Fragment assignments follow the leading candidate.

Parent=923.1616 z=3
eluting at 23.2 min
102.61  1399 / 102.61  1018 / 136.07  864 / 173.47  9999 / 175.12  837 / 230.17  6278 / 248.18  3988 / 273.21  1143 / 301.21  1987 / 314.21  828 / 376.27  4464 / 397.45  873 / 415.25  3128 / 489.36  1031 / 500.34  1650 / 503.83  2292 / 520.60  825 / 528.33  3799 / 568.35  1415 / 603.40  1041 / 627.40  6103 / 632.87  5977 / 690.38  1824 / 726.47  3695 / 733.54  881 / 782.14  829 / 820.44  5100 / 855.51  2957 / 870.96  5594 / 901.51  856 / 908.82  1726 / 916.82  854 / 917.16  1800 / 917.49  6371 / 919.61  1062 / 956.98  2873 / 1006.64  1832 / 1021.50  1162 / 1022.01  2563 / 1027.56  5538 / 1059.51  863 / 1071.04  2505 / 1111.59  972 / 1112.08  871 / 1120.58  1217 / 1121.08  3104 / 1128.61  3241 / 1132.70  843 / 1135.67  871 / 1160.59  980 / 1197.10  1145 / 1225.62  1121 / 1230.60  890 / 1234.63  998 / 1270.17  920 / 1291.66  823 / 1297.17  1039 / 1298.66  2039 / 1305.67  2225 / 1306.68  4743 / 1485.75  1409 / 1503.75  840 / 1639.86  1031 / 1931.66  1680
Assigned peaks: 376.27 = y1 +K(+229.16); 733.54 = y2 +K(+229.16); 919.61 = y3 +W; 1006.64 = y4 +S; 503.83 = y4++; 1135.67 = y5 +E; 568.35 = y5++; 632.87 = y6++ +E; 690.38 = y7++ +D; 1639.86 = y9 +PY; 820.44 = y9++; 870.96 = y10++ +T; 956.98 = y12++ +GD; 1021.50 = y13++ +E; 1071.04 = y14++ +V; 1120.58 = y15++ +V; 301.21 = b1 +(+229.16)-A; 415.25 = b2 +N; 528.33 = b3 +I; 627.40 = b4 +V; 726.47 = b5 +V; 855.51 = b6 +E; 1027.56 = b8 +GD; 1128.61 = b9 +T; 1503.75 = b12 +PYD; 1225.62 = y17-NH3++; 1485.75 = b12-H2O; 273.21 = a1; 500.34 = a3; 917.16 = parent-H2O+++; 917.49 = parent-NH3+++; 136.07 = immonium Y; 230.17 = whole tag; 1022.01 = y13++ 13C; 1121.08 = y15++ 13C
Leading candidate: (+229.16)-ANIVVEGDTPYDEESWK(+229.16)K(+229.16)
How sure: confident
Alternatives: n/a
Matched intensity: 67%
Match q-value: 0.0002
Species: Chaetomium thermophilum
Order not fixed by the main ion series: G7-D8, P10-Y11

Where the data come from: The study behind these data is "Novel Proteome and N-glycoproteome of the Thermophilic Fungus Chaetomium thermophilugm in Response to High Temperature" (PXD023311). Sample origin: Thermochaetoides thermophila. Digest: trypsin. Tandem mass spectra were obtained on Q Exactive Plus by means of HCD fragmentation.